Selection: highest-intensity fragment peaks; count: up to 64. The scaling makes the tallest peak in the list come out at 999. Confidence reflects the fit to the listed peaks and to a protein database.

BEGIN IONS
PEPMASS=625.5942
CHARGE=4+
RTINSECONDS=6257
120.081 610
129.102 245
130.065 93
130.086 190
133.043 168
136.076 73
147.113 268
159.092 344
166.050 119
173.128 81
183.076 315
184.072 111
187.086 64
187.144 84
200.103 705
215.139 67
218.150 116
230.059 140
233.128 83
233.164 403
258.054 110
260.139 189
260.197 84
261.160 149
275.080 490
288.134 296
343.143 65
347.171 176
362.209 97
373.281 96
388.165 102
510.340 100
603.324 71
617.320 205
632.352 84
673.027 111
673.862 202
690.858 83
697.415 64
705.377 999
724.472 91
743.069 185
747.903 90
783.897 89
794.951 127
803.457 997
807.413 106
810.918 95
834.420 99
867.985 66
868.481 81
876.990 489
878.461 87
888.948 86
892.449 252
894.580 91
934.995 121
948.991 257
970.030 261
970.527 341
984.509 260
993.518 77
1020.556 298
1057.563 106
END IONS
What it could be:
  AQFITWFPDRNQTGLTLHLLK (prob. 99%)
Calculated monoisotopic mass: 2498.3434 Da; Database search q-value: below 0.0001; Source protein: Uncharacterized protein LOC113503378 (LOC113503378, A0A7E5WK63); Protein positions: 377-397; Organism: Trichoplusia ni; Observed mass: 2498.348 Da; Order not fixed by the main ion series: A1-Q2, P8-D9, R10-T13, G14-L15, T16-L17
Fragment annotation:
mz,ion
120.081,F immonium
129.102,y_1-H2O
130.086,y_1-NH3
147.113,y_1
159.092,W immonium
183.076,b_2-NH3
187.144,y_3++
200.103,b_2
215.139,int. IT
233.164,int. FI-CO
260.139,int. TW-CO
260.197,y_2
261.160,int. FI
288.134,int. TW
347.171,b_3
362.209,int. FIT
373.281,y_3
510.340,y_4
697.415,y_12++
724.472,y_6
794.951,y_14-NH3++
803.457,y_14++
867.985,y_15-H2O++
868.481,y_15-NH3++
876.990,y_15++
894.580,y_8
970.030,y_16++
970.527,y_16++ iso1
1020.556,y_17++

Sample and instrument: The sample was taken from Trichoplusia ni. Experimental condition: strain: High Five cells; material: purified recombinant human UBR4/KCMF1/CALM1 complex with copurified insect proteins; extract: HisTrap affinity and size-exclusion purification. Digest: trypsin. Instrument: Orbitrap Exploris 480 (fragmentation by HCD).